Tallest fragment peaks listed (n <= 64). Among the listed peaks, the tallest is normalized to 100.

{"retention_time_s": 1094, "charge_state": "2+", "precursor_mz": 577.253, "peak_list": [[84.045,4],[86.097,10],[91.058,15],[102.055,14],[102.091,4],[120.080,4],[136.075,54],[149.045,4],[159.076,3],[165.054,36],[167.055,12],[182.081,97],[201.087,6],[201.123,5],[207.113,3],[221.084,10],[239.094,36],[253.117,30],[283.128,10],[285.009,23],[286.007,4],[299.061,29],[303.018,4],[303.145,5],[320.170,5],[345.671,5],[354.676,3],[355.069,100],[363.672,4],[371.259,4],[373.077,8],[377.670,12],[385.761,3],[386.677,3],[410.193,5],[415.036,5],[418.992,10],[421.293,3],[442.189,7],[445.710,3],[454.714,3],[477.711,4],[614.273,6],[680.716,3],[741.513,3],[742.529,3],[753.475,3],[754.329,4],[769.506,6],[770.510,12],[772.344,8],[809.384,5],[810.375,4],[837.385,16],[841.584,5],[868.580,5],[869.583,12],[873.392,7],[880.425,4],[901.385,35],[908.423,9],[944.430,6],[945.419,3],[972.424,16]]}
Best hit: YRFM[Oxidation]GTEAY [high]
Mods: oxidation on M4; Calculated monoisotopic mass: 1152.4910 Da; Intensity explained: 44%; Bonds covered: 5 of 8; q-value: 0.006; From protein: Amino acid transporter heavy chain SLC3A1 (SLC3A1, Q07837); Residues: 378-386; Taxon: Homo sapiens; Measured neutral mass: 1152.491 Da; Residues the ladder does not order: Y1-R2, F3-M4, G5-T6
Assigned peaks: 182.081 is y1 +Y, 253.117 is y2 +A, 320.170 is b2 +YR, 614.273 is b4 +FM[Oxidation], 772.344 is b6 +GT, 386.677 is b6(2+), 901.385 is b7 +E, 972.424 is b8 +A, 303.145 is b2-NH3, 754.329 is b6-H2O, 377.670 is b6-H2O(2+), 837.385 is b7-CH4SO, 442.189 is b7-H2O(2+), 908.423 is b8-CH4SO, 477.711 is b8-H2O(2+), 873.392 is a7, 944.430 is a8, 84.045 is Imm-E-H2O, 102.055 is Imm-E, 120.080 is Imm-F, 136.075 is Imm-Y

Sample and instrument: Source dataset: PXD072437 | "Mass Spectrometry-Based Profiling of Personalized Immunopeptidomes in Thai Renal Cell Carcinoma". The sample was obtained from Homo sapiens. Conditions of this sample: material: kidney tumour tissue; clinical group: renal cell carcinoma; extract: HLA class I immunopeptides (W6/32 immunoprecipitation); fraction: 3. The workflow contained no protease digestion step. Instrument | Q Exactive HF.